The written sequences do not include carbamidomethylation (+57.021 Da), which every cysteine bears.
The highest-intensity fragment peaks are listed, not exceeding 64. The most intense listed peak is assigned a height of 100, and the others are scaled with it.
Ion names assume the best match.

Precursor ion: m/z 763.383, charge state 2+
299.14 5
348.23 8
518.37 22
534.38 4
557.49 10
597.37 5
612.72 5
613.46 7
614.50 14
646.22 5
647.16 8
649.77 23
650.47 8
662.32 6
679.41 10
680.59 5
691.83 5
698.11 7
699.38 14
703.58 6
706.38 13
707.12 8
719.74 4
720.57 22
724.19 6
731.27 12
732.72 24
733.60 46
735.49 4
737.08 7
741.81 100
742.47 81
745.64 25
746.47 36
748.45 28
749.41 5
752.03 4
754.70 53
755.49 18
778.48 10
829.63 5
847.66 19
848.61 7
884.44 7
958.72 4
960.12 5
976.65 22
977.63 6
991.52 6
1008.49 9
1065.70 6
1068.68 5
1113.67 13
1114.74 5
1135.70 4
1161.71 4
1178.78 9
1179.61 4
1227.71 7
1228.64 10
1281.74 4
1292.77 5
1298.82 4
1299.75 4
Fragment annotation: 299.14 b3 | 348.23 y3 | 518.37 y5 | 557.49 y10²⁺ | 614.50 y11²⁺ | 649.77 y12²⁺ | 662.32 b6-NH3 | 679.41 b6 | 680.59 b6 iso1 | 706.38 y13²⁺ | 748.45 y7 | 749.41 y7 iso1 | 754.70 prec-H2O²⁺ | 778.48 b7 | 829.63 y8-H2O | 847.66 y8 | 848.61 y8 iso1 | 976.65 y9 | 977.63 y9 iso1 | 991.52 b9-NH3 | 1008.49 b9 | 1065.70 b10 | 1113.67 y10 | 1114.74 y10 iso1 | 1161.71 b11-NH3 | 1178.78 b11 | 1179.61 b11 iso1 | 1227.71 y11 | 1281.74 y12-NH3 | 1292.77 b12 | 1298.82 y12
Proposed sequence: [Carbamyl]-AIANHEVTEGINSK (85%)
Calculated mass: 1524.7532 Da; Cleavages seen: 11 of 13; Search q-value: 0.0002; Protein match: Uncharacterized HTH-type transcriptional regulator YvdT (yvdT, O07001); Neutral mass: 1524.751 Da

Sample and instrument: Biological source: Bacillus subtilis subsp. subtilis str. 168. Sample conditions: strain: 168 trp+; material: cells; extract: Lys-C digest; method: LTQ Orbitrap Elite, CID. The fragments were produced by CID. Expect fragment mass errors of up to 0.5 m/z.